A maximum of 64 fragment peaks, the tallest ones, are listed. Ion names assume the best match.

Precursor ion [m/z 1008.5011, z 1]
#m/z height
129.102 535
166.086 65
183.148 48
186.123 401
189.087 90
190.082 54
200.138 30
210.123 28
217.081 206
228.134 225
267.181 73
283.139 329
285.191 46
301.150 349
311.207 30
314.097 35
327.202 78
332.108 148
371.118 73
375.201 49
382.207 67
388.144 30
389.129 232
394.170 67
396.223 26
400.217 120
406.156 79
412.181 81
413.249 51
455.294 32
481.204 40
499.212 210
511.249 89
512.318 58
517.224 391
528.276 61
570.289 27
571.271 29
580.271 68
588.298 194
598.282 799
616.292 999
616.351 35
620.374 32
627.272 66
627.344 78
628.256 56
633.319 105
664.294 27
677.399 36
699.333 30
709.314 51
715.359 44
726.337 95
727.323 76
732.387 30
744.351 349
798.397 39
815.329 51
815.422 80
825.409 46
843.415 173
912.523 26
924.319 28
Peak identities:
m/z 166.09: y1
m/z 620.37: y5
m/z 677.40: y6
m/z 217.08: b2
m/z 332.11: b3
m/z 389.13: b4
m/z 517.22: b5
m/z 616.29: b6
m/z 744.35: b7
m/z 843.42: b8
m/z 375.20: y3-H2O
m/z 371.12: b4-H2O
m/z 499.21: b5-H2O
m/z 598.28: b6-H2O
m/z 726.34: b7-H2O
m/z 727.32: b7-NH3
m/z 825.41: b8-H2O
m/z 189.09: a2
m/z 588.30: a6
m/z 815.42: a8
m/z 186.12: internal-GK
m/z 200.14: internal-VQ-CO
m/z 228.13: internal-VQ
m/z 285.19: internal-GKV
m/z 301.15: internal-DGK
m/z 327.20: internal-VQV
m/z 400.22: internal-DGKV
m/z 413.25: internal-GKVQ
m/z 455.29: internal-KVQV
Peptide call: SEDGKVQVF
Confidence in the match: 99%
Modifications: none; Formula: C44H69N11O16; Calculated mass: 1007.4924 Da; Precursor mass error: +1.4 ppm; Intensity explained: 69%; Cleavages seen: 7 of 8; Organism: Homo sapiens; Observed mass: 1007.494 Da

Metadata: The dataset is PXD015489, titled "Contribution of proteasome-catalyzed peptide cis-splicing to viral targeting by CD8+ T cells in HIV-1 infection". Sample organism: Homo sapiens. The study asks whether proteasome-catalyzed peptide cis-splicing generates HLA class I-bound HIV-1 epitopes on infected cells. HLA-I peptides were immunoprecipitated from HIV-1-infected and uninfected human cell lines (C8166 T cells and CD4.221 single HLA allele transfectants) and sequenced de novo by LC-MS/MS to find spliced viral peptides. Sample conditions: strain: C8166; material: T cell line cells; treatment: HIV-1 IIIB infection; extract: HLA class I-bound peptides (W6/32 immunoprecipitation). Sample preparation did not include digestion with a protease. Which instrument? Orbitrap Fusion Lumos.